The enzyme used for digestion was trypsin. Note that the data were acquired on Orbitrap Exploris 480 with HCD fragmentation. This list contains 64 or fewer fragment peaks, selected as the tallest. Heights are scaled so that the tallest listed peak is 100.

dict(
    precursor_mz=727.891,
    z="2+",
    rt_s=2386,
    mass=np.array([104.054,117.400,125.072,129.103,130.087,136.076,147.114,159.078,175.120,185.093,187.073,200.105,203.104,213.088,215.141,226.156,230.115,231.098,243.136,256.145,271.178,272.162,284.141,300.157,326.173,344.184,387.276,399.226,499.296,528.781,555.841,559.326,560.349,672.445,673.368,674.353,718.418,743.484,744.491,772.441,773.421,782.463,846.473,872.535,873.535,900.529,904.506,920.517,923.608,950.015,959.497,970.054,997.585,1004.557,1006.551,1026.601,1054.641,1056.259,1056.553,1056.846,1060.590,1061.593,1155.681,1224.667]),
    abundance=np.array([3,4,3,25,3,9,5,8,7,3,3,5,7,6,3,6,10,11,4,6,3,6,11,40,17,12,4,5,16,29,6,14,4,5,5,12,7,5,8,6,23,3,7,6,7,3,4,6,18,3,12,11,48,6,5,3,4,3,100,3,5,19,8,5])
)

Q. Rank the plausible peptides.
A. ADIVPWVDGDVLR
Estimated confidence: secure
Competing matches: none found

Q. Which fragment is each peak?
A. 175.120 (y1); 387.276 (y3); 559.326 (y5); 674.353 (y6); 773.421 (y7); 959.497 (y8); 1056.553 (y9); 528.781 (y9++); 187.073 (b2); 300.157 (b3); 399.226 (b4); 271.178 (y2-NH3); 159.078 (a2); 272.162 (a3); 256.145 (int. PW-CO); 284.141 (int. PW)
Likely also present: TGAYGMEALALSLR, 2+, precursor 726.89. Ions: 230.115 (b3); 672.445 (y6); 743.484 (y7); 1060.590 (y10)